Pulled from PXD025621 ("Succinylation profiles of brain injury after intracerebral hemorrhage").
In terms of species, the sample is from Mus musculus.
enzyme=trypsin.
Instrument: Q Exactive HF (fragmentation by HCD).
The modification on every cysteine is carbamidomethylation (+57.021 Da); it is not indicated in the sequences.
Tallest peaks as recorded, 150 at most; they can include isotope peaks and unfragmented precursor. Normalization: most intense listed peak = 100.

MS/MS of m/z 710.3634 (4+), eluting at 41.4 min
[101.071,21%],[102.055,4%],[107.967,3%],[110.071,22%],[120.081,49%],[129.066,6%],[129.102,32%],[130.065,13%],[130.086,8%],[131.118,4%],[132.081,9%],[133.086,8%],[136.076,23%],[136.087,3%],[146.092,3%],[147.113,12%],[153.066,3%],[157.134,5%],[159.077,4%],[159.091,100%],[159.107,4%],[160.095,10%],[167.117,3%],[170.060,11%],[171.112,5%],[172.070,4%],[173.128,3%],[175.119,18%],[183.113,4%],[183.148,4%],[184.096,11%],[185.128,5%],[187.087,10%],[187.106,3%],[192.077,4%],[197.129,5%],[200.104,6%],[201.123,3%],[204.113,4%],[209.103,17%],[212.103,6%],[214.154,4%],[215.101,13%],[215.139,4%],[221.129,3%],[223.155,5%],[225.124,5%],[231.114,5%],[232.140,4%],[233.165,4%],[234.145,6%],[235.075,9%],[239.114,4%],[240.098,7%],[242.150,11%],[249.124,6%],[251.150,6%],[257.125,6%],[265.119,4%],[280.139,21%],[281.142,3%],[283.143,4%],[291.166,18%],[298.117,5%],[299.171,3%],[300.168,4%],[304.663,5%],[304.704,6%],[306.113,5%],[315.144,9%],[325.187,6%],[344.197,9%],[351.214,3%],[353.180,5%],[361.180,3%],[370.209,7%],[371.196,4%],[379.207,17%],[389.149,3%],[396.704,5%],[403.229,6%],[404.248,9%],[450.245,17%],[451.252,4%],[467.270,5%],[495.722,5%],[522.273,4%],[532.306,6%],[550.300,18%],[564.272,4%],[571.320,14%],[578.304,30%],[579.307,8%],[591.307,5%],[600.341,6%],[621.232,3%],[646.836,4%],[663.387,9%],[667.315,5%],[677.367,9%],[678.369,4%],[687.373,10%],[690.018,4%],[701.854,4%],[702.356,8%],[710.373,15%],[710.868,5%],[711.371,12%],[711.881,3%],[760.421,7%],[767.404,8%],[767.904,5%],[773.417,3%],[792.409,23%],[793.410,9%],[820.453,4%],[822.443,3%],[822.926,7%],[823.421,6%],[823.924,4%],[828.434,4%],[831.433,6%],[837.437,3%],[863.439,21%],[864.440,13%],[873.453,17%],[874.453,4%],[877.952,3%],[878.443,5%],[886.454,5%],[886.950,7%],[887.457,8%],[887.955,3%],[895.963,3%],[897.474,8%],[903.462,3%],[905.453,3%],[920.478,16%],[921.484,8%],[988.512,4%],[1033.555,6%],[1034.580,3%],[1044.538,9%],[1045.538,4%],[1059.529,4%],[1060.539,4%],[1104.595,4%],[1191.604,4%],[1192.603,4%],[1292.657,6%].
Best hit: AHAVAQVDAWQQLQTFFHK(succ)QLGSK
How sure: very strong, 99%
Alternatives: n/a
Error: -0.1 ppm; Share of listed intensity explained: 57%; Cleavages seen: 20 of 23; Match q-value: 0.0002; Protein match: Acyl-coenzyme A thioesterase 2, mitochondrial (Acot2, Q9QYR9); Residues: 429-452; Organism: Mus musculus; Neutral mass: 2837.424 Da
Peaks accounted for:
147.113,y1+
234.145,y2+
291.166,y3+
404.248,y4+
532.306,y5+
760.421,y6+
897.474,y7+
1044.538,y8+
1191.604,y9+
1292.657,y10+
646.836,y10++
767.404,y12++
831.433,y13++
988.512,y15++
209.103,b2+
280.139,b3+
379.207,b4+
450.245,b5+
578.304,b6+
677.367,b7+
792.409,b8+
396.704,b8++
863.439,b9+
129.102,y1-H2O+
130.086,y1-NH3+
701.854,y11-H2O++
702.356,y11-NH3++
822.926,y13-NH3++
886.454,y14-H2O++
886.950,y14-NH3++
351.214,a4+
171.112,internal AV
187.106,internal VD-CO
200.104,internal AQ
214.154,internal QL-CO
215.101,internal VD
221.129,internal TF-CO
231.114,internal TF-H2O
242.150,internal QL
249.124,internal TF
257.125,internal QQ
299.171,internal VAQ
315.144,internal WQ
370.209,internal QQL
101.071,Q immonium
110.071,H immonium
120.081,F immonium
159.091,W immonium
160.095,W immonium isotope
281.142,b3+ isotope
451.252,b5+ isotope
579.307,b6+ isotope
678.369,b7+ isotope
767.904,y12++ isotope
793.410,b8+ isotope
823.421,y13-NH3++ isotope
823.924,y13-NH3++ 2nd isotope
864.440,b9+ isotope
887.457,y14-NH3++ isotope
887.955,y14-NH3++ 2nd isotope
1045.538,y8+ isotope
1192.603,y9+ isotope